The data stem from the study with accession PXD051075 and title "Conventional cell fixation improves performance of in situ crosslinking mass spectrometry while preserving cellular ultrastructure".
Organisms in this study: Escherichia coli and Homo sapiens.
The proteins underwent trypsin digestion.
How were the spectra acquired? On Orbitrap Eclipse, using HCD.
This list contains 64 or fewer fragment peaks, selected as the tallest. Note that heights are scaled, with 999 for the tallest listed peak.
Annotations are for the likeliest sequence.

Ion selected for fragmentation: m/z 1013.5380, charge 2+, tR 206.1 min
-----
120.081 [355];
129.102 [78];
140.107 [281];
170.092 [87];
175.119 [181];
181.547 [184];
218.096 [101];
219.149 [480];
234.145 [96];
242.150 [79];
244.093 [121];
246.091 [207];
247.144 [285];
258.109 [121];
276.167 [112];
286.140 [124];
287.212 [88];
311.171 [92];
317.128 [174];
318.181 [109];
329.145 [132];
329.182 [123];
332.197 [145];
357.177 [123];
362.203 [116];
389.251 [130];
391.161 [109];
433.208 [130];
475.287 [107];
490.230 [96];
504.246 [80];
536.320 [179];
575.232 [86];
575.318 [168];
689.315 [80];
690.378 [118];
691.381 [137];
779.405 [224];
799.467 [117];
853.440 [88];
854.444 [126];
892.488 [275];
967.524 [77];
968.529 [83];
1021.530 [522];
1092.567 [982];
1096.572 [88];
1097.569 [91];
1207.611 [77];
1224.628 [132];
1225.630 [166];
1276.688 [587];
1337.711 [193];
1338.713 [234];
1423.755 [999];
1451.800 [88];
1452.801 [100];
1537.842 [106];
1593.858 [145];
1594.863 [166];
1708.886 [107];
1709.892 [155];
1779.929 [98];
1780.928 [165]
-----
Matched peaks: y1 +R at 175.12, y2 +T at 276.17, y3 +L at 389.25, y4 +F at 536.32, y6 +NE at 779.41, y7 +L at 892.49, y8 +E at 1021.53, y9 +A at 1092.57, y10 +K[Propionyl] at 1276.69, y11 +F at 1423.76, y13 +GI at 1593.86, y14 +D at 1708.89, y15 +A at 1779.93, b2 +FV at 247.14, b3 +A at 318.18, b4 +D at 433.21, b5 +G at 490.23, a2 at 219.15, int NE at 244.09, int VAD at 286.14, int FK[Propionyl] at 332.20, int ELN at 357.18, int NEF at 391.16, int LNEF at 504.25, imm(F) at 120.08, y13 M+1 at 1594.86, y14 M+1 at 1709.89, y15 M+1 at 1780.93
What it could be:
- FVADGIFK[Propionyl]AELNEFLTR (0.90)
Modified residues: propionylation on K8
Chemical formula: C95H144N22O27
Error: +2.1 ppm
Intensity explained: 62%
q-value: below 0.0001
Protein: Small ribosomal subunit protein uS3 (RPS3, P23396)